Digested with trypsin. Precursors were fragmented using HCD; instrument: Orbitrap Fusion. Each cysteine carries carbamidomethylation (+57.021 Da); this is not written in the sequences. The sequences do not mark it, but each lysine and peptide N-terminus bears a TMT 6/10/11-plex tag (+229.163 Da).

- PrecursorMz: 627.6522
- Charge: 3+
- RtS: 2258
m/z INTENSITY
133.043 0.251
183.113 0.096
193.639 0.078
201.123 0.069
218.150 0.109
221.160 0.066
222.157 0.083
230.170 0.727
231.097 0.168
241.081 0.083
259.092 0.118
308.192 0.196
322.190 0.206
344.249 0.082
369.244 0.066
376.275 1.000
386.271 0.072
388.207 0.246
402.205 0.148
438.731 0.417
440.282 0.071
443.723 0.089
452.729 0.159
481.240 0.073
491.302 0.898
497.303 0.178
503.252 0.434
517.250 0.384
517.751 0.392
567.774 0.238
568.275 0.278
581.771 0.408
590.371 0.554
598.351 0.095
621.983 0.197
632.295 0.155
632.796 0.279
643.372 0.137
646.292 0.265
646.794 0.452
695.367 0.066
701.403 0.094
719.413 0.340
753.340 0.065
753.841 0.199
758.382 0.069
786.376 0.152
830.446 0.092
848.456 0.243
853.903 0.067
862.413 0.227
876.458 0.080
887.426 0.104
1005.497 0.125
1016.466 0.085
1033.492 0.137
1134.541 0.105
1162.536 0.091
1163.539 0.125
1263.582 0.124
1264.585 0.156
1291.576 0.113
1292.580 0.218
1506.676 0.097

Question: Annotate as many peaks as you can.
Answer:
- C(cam) immonium, 133.04
- b1²⁺, 193.64
- whole tag, 230.17
- int(TE), 231.10
- int(EE-H2O), 241.08
- int(EE), 259.09
- b4²⁺, 322.19
- y1, 376.28
- b1, 386.27
- b5²⁺, 402.21
- b2-NH3, 440.28
- b6-H2O²⁺, 443.72
- b6²⁺, 452.73
- y2, 491.30
- b3-NH3, 497.30
- b7²⁺, 517.25
- b7²⁺ M+1, 517.75
- b8²⁺, 581.77
- y3, 590.37
- precursor-NH3³⁺, 621.98
- b4, 643.37
- b9²⁺, 646.29
- y4-H2O, 701.40
- y4, 719.41
- b11²⁺, 753.34
- b5-NH3, 786.38
- y5-H2O, 830.45
- y5, 848.46
- b6-NH3, 887.43
- a7, 1005.50
- b7-NH3, 1016.47
- b7, 1033.49
- a8, 1134.54
- b8, 1162.54
- b8 M+1, 1163.54
- a9, 1263.58
- a9 M+1, 1264.59
- b9, 1291.58

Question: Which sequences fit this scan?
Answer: RAGECTEEEVDK, 0.99

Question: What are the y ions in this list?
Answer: y1, y2, y3, y4 and y5.

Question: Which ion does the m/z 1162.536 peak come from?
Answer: That's b8 at m/z 1162.536, in other words the first 8 residues (RAGECTEE), charge 1+.